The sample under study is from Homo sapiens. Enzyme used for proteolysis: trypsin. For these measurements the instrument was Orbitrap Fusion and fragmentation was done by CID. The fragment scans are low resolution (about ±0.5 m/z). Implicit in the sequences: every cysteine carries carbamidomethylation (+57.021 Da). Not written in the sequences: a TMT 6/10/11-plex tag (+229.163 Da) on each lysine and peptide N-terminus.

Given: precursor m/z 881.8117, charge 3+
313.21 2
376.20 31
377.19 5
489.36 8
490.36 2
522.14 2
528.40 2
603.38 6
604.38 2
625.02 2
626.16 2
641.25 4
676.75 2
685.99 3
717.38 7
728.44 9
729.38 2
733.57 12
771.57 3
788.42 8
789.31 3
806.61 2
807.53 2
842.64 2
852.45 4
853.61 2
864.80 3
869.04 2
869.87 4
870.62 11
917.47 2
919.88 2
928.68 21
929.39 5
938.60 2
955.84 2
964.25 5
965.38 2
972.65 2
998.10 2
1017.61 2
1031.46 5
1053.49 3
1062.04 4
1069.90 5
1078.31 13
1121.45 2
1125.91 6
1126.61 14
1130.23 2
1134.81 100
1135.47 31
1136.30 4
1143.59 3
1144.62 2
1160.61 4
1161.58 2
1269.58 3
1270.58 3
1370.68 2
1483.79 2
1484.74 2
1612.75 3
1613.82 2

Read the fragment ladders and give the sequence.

Precursor m/z 881.8117 at 3+ works out to 2642.413 Da neutral mass.

From the C-terminus, the y series, with water plus one proton (19.018) as its origin:
y1 376.20: +357.18 = K(+229.16)
y2 489.36: +113.16 = L/I
y3 603.38: +114.02 = N
y4 717.38: +114.00 = N
y5 788.42: +71.04 = A
y6 917.47: +129.05 = E
y7 1031.46: +113.99 = N
y8 1160.61: +129.15 = E
Remainder from the last y ion to MH+: 1482.81 = an open gap

Starting from a proton (1.007), the b series reads from the N-terminus:
b(n) 641.25: +640.24 = an open gap
b(n) 728.44: +87.19 = S
b(n) 938.60: +210.16 = a gap that may be L/I + P (this step gives no order)
b(n) 1053.49: +114.89 = D
b(n) 1269.58: +216.09 = a gap that may be D + T, or E + S (this step gives no order)
b(n) 1370.68: +101.10 = T
b(n) 1483.79: +113.11 = L/I
b(n) 1612.75: +128.96 = E

That gives <gap 640.24>S<gap 210.16>D<gap 216.09>TLENEANNLK; these steps do not settle the rest. L is written for L/I.

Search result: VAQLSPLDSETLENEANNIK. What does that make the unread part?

640.24: (+229.16)-VAQL, 640.411 by calculation
210.16: PL, 210.137 by calculation
216.09: SE, 216.075 by calculation
Total: 2642.417 Da calculated, 2642.413 Da from the precursor.

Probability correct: 99%
Marked peaks: b(19) 2+ 1134.81; y(1) 376.20; b(15) 2+ 928.68; b(18) 2+ 1078.31; b(12)-H2O 2+ 733.57; b(5) 728.44; y(5) 788.42; y(2) 489.36; y(4) 717.38; y(3) 603.38; y(1) isotope 377.19; y(7) 1031.46; y(8) 1160.61; b(4) 641.25; b(11) 2+ 685.99; b(8) 1053.49; b(10) 1269.58; y(5) isotope 789.31; y(8)-NH3 1143.59; b(13) 1612.75; b(11) 1370.68; b(13) isotope 1613.82; y(8) isotope 1161.58; b(7) 938.60; b(5) isotope 729.38; b(6)-H2O 807.53; y(2) isotope 490.36; y(3) isotope 604.38; y(6) 917.47; b(12) 1483.79; y(8)-NH3 isotope 1144.62